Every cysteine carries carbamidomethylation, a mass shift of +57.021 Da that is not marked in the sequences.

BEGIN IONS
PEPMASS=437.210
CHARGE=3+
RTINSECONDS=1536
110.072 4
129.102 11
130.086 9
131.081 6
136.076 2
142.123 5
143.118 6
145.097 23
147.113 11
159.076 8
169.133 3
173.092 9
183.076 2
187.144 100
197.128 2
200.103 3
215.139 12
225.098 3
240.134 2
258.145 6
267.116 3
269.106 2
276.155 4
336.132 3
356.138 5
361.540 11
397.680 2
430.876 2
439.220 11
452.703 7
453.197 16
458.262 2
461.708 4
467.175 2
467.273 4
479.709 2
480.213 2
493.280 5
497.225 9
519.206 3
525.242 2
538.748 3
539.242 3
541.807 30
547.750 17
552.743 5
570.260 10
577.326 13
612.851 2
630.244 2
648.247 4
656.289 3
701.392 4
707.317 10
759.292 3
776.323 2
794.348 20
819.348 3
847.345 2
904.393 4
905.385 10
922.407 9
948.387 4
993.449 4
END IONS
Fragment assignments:
- 147.113: y1 +K
- 276.155: y2 +E
- 439.220: y3 +Y
- 570.260: y4 +M
- 707.317: y5 +H
- 794.348: y6 +S
- 397.680: y6(2+)
- 922.407: y7 +Q
- 461.708: y7(2+)
- 993.449: y8 +A
- 497.225: y8(2+)
- 547.750: y9(2+) +T
- 215.139: b2 +TL
- 129.102: y1-18
- 130.086: y1-17
- 258.145: y2-18
- 904.393: y7-18
- 905.385: y7-17
- 452.703: y7-18(2+)
- 453.197: y7-17(2+)
- 538.748: y9-18(2+)
- 539.242: y9-17(2+)
- 197.128: b2-18
- 187.144: a2
- 430.876: p-18(3+)
- 145.097: internal TA-28
- 173.092: internal TA
- 200.103: internal AQ
- 225.098: internal SH
- 269.106: internal HM
- 356.138: internal SHM
- 519.206: internal SHMY
- 110.072: immonium H
- 136.076: immonium Y
Best candidate: TLTAQSHMYEK as its M+1 isotope, probability 90%
Modifications: none
Molecular formula: C56H89N15O19S
Monoisotopic mass: 1307.6180 Da
Intensity explained: 70%
From protein: Dystonin (DST, Q03001)
Precursor neutral mass: 1308.608 Da (M+1 peak)

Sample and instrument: Taxon: Homo sapiens. Protein cleavage by trypsin. The fragments were produced by HCD.